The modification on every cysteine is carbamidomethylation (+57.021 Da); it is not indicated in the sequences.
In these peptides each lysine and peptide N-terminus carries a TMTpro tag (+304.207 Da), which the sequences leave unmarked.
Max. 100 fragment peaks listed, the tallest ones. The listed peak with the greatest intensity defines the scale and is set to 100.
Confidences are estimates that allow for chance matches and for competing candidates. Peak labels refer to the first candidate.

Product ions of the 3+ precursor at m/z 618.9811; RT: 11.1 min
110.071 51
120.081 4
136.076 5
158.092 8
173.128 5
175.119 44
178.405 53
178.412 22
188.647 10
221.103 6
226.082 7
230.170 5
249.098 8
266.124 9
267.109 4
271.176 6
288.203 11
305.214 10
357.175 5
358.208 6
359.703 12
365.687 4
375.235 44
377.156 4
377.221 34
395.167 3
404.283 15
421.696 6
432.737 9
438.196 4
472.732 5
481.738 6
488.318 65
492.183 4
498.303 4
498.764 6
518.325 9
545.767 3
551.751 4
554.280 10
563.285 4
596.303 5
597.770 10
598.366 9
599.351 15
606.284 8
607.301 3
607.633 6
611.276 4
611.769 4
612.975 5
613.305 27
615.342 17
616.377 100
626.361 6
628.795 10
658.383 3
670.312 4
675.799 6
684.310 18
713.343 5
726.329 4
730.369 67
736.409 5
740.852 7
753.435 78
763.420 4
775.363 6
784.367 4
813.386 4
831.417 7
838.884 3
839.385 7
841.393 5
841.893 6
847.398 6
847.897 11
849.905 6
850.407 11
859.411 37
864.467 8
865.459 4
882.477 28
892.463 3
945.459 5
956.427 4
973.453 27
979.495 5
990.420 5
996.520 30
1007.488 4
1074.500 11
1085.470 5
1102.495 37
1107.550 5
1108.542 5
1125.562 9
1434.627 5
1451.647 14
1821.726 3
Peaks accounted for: y5 616.377; y6 753.435; b4 730.369; y4 488.318; imm. H 110.071; y1 175.119; y3 375.235; b7 1102.495; b5 859.411; y6(2+) 377.221; y8 996.520; y7 882.477; b6 973.453; p-NH3(3+) 613.305; b9(2+) 684.310; b3 615.342; b1 404.283; y5-NH3 599.351; y12 1451.647; a7 1074.500; y2 288.203; y9-H2O(2+) 554.280; whole tag 305.214; y9 1125.562; y5-H2O 598.366; internal HQ 266.124; y7-H2O(2+) 432.737; y1-NH3 158.092; internal EH-H2O 249.098; y7-H2O 864.467; a5 831.417; b10(2+) 740.852; b11-H2O(2+) 775.363; y8(2+) 498.764; y2-NH3 271.176; b9-NH3(2+) 675.799; y3-NH3 358.208; a6 945.459; y9-NH3 1108.542; y9-H2O 1107.550; b5-H2O 841.393; y12-NH3 1434.627; p-H2O(3+) 612.975; y8-NH3 979.495; b4-NH3 713.343; y6-NH3 736.409; b7-NH3 1085.470; y12(2+) 726.329; y7-NH3 865.459; internal EHQ-H2O 377.156; y9(2+) 563.285; b8-NH3(2+) 611.769; b8-H2O(2+) 611.276; b6-NH3 956.427; b11(2+) 784.367; internal EH 267.109; internal EHQ 395.167
Plausible peptides:
1. VD(-18.01)NDENEHQLSLR (confidence 85%)
Chemical formula: C71[13C]7H124N22[15N]2O28
Mass error: +1.2 ppm
Share of listed intensity explained: 76%
Bonds covered: 11 of 12
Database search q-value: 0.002

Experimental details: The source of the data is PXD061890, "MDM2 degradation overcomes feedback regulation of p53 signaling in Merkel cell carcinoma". The sample was prepared from Homo sapiens. Protease for the digest: trypsin. Acquisition details: instrument Orbitrap Fusion Lumos, fragmentation HCD.